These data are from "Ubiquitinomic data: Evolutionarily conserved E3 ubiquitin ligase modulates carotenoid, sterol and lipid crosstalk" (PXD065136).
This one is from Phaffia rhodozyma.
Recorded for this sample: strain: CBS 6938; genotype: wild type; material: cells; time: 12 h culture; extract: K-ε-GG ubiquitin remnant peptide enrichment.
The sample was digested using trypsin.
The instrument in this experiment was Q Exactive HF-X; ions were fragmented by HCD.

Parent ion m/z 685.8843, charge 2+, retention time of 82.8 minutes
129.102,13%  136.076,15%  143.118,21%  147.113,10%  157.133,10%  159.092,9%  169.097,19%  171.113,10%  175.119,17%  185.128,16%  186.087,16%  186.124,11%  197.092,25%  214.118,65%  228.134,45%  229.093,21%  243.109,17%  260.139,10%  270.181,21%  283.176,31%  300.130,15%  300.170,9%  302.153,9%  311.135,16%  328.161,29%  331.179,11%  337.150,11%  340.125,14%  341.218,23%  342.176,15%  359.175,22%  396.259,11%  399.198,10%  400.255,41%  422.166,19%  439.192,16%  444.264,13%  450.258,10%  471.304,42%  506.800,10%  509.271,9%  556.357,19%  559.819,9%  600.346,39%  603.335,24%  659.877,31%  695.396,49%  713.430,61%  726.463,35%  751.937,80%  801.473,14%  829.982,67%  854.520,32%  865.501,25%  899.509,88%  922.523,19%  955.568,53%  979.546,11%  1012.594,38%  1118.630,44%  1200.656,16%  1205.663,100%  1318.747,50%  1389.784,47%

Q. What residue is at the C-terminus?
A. Arginine (R)

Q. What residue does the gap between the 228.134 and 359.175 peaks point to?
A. Observed 131.041, residue mass 131.040, matched to methionine (M).

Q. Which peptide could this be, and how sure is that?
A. GIGMLWIEPAKR 99%

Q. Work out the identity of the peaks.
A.
- 143.12: a2
- 159.09: imm. W
- 171.11: b2
- 175.12: y1
- 228.13: b3
- 302.15: int. IGM
- 331.18: a4
- 359.18: b4
- 450.26: y7++
- 471.30: y4
- 506.80: y8++
- 600.35: y5
- 713.43: y6
- 899.51: y7
- 1012.59: y8
- 1200.66: y10
Another precursor seems to contribute: VNNAGVLALSYTQGLRPGVK/3 at m/z 686.39, with y1 147.11, b2 214.12, b3 328.16, b4 399.20, y4 400.26, y5 556.36, y7 726.46, y8 854.52, y9 955.57, y10 1118.63, y11 1205.66, y12 1318.75, y13 1389.78